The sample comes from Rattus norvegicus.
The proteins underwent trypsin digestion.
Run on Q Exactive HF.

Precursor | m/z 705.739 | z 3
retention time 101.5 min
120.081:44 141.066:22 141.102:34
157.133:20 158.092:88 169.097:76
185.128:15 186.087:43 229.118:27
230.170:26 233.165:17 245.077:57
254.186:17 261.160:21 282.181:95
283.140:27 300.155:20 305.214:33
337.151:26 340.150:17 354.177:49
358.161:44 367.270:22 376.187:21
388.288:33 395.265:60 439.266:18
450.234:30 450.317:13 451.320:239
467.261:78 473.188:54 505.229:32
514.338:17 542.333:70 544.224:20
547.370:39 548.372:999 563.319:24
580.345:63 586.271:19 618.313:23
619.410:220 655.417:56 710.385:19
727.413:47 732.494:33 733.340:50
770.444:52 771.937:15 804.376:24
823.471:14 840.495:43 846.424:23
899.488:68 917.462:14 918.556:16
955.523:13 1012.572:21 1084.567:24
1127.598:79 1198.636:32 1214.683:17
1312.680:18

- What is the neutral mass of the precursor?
  Computed: 2114.195 Da. Method: (m/z − 1.00728) × 3.

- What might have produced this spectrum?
  NAPAIIFIDELDAIAPK(tmtpro) [0.99]

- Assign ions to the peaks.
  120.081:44 [imm. F] 141.066:22 [?] 141.102:34 [internal AP-CO]
157.133:20 [internal AI-CO] 158.092:88 [a2] 169.097:76 [internal AP]
185.128:15 [internal AI] 186.087:43 [b2] 229.118:27 [internal ID]
230.170:26 [?] 233.165:17 [internal IF-CO] 245.077:57 [internal DE]
254.186:17 [?] 261.160:21 [internal IF] 282.181:95 [internal PAI]
283.140:27 [b3] 300.155:20 [internal LDA] 305.214:33 [cleaved tag]
337.151:26 [b4-NH3] 340.150:17 [internal IDE-H2O] 354.177:49 [b4]
358.161:44 [internal IDE] 367.270:22 [?] 376.187:21 [internal FID]
388.288:33 [?] 395.265:60 [internal PAII] 439.266:18 [a5]
450.234:30 [b5-NH3] 450.317:13 [?] 451.320:239 [y1]
467.261:78 [b5] 473.188:54 [internal DELD] 505.229:32 [internal FIDE]
514.338:17 [?] 542.333:70 [internal PAIIF] 544.224:20 [?]
547.370:39 [?] 548.372:999 [y2] 563.319:24 [b6-NH3]
580.345:63 [b6] 586.271:19 [?] 618.313:23 [?]
619.410:220 [y3] 655.417:56 [internal PAIIFI] 710.385:19 [b7-NH3]
727.413:47 [b7] 732.494:33 [y4] 733.340:50 [?]
770.444:52 [?] 771.937:15 [?] 804.376:24 [?]
823.471:14 [b8-NH3] 840.495:43 [b8] 846.424:23 [?]
899.488:68 [?] 917.462:14 [?] 918.556:16 [y6]
955.523:13 [b9] 1012.572:21 [?] 1084.567:24 [b10]
1127.598:79 [?] 1198.636:32 [?] 1214.683:17 [?]
1312.680:18 [b12]